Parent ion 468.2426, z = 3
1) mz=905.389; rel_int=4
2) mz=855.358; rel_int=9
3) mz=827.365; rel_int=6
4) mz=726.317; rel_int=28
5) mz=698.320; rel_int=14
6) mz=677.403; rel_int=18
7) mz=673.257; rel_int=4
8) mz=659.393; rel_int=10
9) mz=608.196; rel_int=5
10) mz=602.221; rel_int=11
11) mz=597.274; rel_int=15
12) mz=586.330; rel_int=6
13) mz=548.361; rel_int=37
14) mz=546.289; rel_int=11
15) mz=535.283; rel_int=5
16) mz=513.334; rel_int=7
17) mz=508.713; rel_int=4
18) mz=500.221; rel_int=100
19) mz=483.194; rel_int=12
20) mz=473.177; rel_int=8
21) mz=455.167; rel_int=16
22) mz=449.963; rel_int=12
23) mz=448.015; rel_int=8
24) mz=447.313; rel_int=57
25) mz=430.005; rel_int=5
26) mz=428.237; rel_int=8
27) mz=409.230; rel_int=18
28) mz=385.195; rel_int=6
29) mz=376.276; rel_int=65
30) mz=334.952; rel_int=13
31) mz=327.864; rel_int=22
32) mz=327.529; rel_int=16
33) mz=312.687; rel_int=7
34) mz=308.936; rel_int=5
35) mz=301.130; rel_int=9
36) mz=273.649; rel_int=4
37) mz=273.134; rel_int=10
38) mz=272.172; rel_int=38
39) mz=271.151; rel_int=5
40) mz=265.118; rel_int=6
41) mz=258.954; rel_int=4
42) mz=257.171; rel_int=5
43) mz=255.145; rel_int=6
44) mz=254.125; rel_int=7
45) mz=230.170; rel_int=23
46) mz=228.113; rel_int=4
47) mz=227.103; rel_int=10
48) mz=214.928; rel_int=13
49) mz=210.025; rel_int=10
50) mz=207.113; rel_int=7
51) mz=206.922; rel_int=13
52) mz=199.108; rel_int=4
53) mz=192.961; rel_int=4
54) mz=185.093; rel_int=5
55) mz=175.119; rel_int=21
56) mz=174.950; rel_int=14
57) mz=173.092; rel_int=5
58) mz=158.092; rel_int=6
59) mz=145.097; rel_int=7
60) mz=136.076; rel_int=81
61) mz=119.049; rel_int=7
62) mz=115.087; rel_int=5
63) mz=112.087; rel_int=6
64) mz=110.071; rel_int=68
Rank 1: NRNDPEETAK(+229.16) [secure, 99%]
Elemental formula: C54[13C]4H96N17[15N]O22
Calculated mass: 1401.7051 Da
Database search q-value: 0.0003
Taxon: Mus musculus
Residues the ladder does not order: N1-R2
Labelled peaks:
112.087 → immonium R-17
230.170 → tag ion
254.125 → b2-17
271.151 → b2
376.276 → y1
385.195 → b3
447.313 → y2
483.194 → b4-17
500.221 → b4
548.361 → y3
597.274 → b5
659.393 → y4-18
677.403 → y4
698.320 → a6
726.317 → b6
827.365 → a7
855.358 → b7

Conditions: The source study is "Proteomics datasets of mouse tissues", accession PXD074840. Organism: Mus musculus. Conditions of this sample: strain: C57BL/6N; sex: male and female mixed in TMT set. Peptides were produced with trypsin as the protease. Setup: Orbitrap Exploris 240, HCD.